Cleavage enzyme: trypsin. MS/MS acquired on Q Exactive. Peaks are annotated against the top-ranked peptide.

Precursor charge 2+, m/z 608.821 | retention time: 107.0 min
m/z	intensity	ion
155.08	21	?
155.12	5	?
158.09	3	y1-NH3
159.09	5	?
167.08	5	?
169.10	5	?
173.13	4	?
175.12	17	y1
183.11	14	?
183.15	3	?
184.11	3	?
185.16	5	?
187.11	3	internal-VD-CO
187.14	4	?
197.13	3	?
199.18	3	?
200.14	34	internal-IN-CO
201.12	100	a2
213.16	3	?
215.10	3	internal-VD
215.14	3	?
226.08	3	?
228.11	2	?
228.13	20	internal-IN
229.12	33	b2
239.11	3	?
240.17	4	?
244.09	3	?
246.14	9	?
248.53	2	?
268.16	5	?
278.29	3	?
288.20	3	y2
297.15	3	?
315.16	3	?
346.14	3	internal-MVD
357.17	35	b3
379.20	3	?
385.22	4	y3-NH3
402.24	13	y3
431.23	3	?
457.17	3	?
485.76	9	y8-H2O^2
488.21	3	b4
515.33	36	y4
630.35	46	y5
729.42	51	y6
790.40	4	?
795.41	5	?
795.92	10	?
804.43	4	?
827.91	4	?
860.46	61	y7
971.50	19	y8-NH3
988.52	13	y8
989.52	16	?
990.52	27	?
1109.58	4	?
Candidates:
#1 DLQMVDINLR	firm
Explained intensity: 71% | Backbone bonds with an ion: 8 of 9 | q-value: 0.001 | Order not fixed by the main ion series: D1-L2